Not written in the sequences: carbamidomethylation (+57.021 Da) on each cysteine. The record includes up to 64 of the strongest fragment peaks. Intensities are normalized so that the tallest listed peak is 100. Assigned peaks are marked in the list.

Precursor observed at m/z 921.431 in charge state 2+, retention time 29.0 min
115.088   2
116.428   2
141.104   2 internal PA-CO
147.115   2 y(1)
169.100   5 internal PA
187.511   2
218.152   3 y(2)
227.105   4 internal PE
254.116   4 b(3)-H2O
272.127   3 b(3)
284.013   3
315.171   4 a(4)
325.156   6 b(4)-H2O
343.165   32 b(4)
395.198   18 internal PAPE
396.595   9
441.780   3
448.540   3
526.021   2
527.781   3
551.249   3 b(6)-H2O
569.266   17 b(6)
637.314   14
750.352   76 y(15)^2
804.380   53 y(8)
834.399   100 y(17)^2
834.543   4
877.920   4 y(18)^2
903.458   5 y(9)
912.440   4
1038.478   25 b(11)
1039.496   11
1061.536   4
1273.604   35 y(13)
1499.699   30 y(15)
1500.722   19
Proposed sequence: SSPAPEPN[+0.9840]SAVPSDGTEAK
How sure: 99%
Runners-up: none close
PTMs: deamidation on N8 | Chemical formula: C76H120N20O33 | Calculated monoisotopic mass: 1840.8327 Da | Matched intensity: 83% | Cleavages seen: 9 of 18 | Protein's organism: Homo sapiens | Precursor neutral mass: 1840.847 Da | Residues whose order the peaks leave open: P5-E6, P7-A10, P12-E17

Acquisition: Organism(s): Homo sapiens. Method used for fragmentation: HCD.